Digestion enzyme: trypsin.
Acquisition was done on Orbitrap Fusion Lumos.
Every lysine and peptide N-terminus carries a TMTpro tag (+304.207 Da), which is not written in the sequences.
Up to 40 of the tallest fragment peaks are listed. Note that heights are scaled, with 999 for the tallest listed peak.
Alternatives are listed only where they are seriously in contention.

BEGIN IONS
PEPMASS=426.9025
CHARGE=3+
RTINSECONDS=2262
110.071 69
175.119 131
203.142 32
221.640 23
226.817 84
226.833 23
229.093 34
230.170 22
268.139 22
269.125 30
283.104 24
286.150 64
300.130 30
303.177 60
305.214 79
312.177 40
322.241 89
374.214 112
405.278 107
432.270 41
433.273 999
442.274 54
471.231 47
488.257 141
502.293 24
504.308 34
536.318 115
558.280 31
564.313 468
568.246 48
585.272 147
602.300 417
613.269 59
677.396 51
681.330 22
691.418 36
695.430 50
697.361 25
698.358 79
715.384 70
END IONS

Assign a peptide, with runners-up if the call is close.
QMLNNAQR, 0.99

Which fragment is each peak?
175.119 y1, 303.177 y2, 374.214 y3, 488.257 y4, 602.300 y5, 715.384 y6, 433.273 b1, 564.313 b2, 677.396 b3, 286.150 y2-NH3, 471.231 y4-NH3, 585.272 y5-NH3, 698.358 y6-NH3, 405.278 a1, 536.318 a2, 229.093 int. NN, 300.130 int. NNA, 305.214 cleaved tag

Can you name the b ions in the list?
b1, b2 and b3.

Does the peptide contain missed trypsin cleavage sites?
Missed sites: 0.

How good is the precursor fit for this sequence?
By calculation the m/z is 426.9018, which means an error of +1.7 ppm.